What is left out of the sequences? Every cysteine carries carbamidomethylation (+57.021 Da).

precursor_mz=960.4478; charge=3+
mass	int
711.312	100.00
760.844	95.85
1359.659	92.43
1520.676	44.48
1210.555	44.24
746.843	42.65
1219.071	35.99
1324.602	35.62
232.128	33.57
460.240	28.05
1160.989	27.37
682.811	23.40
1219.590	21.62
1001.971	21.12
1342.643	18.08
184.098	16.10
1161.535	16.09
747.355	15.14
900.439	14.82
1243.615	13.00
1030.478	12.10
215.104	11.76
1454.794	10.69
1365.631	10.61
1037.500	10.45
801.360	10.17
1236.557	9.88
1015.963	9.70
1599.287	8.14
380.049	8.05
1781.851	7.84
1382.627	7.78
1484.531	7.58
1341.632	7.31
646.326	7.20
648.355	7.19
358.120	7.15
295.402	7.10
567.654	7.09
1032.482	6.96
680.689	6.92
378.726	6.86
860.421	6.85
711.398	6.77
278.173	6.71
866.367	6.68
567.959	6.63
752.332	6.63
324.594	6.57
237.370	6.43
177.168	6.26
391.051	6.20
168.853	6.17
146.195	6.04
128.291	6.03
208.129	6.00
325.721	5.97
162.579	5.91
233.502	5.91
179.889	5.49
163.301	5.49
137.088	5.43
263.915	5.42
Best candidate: SVEM[Oxidation]HHEQLEQGVPGDNVGFNVK[Succinyl]NV
ID confidence: about even
Other candidates: nothing close
Observed mass: 2878.322 Da
Peak identities: {"y2-17": 215.10, "y2": 232.13, "y3": 460.24, "b11^2+": 682.81, "b12^2+": 711.31, "b13-17^2+": 752.33, "b13^2+": 760.84, "y7-17": 860.42, "b19^2+": 1030.48, "b22^2+": 1210.56, "b23^2+": 1324.60, "y12-18": 1341.63, "y12-17": 1342.64, "y12": 1359.66, "b13": 1520.68}

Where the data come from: Sample source (organism): Saccharomyces cerevisiae. Sample conditions: material: mitochondria (mitoplasts); genotype: wild type; extract: anti-succinyllysine enrichment. The proteins were cleaved with trypsin. How were the spectra acquired? On LTQ Orbitrap Elite, using HCD.